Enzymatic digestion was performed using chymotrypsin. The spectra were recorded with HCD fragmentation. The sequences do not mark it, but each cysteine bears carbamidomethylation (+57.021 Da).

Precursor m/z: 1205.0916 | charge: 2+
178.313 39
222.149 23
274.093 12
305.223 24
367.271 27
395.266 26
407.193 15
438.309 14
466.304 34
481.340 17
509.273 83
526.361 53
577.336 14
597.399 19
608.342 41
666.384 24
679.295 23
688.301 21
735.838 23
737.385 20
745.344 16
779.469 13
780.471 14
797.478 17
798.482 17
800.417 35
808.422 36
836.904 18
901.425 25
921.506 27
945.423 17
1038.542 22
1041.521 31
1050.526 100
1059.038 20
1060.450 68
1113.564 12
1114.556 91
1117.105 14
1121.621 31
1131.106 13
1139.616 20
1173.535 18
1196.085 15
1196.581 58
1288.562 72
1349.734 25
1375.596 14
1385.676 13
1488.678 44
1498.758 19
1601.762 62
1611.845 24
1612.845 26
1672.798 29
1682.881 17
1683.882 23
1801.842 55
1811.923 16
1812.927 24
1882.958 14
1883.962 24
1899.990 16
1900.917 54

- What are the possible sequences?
  SMDNNRNLDLDSIIAEVKAQY
Assignment confidence: almost certain

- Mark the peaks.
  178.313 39 ?
222.149 23 ?
274.093 12 ?
305.223 24 ?
367.271 27 ?
395.266 26 ?
407.193 15 ?
438.309 14 ?
466.304 34 ?
481.340 17 ?
509.273 83 y4
526.361 53 ?
577.336 14 ?
597.399 19 ?
608.342 41 y5
666.384 24 ?
679.295 23 b12-H2O^2
688.301 21 b12^2
735.838 23 b13-H2O^2
737.385 20 y6
745.344 16 ?
779.469 13 ?
780.471 14 ?
797.478 17 ?
798.482 17 ?
800.417 35 ?
808.422 36 y7
836.904 18 b15^2
901.425 25 b16^2
921.506 27 y8
945.423 17 b8
1038.542 22 y18^2
1041.521 31 b19-H2O^2
1050.526 100 b19^2
1059.038 20 ?
1060.450 68 b9
1113.564 12 ?
1114.556 91 b20^2
1117.105 14 ?
1121.621 31 y10
1131.106 13 ?
1139.616 20 ?
1173.535 18 b10
1196.085 15 p-H2O^2
1196.581 58 p-NH3^2
1288.562 72 b11
1349.734 25 y12
1375.596 14 b12
1385.676 13 ?
1488.678 44 b13
1498.758 19 ?
1601.762 62 b14
1611.845 24 ?
1612.845 26 ?
1672.798 29 b15
1682.881 17 ?
1683.882 23 ?
1801.842 55 b16
1811.923 16 ?
1812.927 24 ?
1882.958 14 ?
1883.962 24 ?
1899.990 16 ?
1900.917 54 b17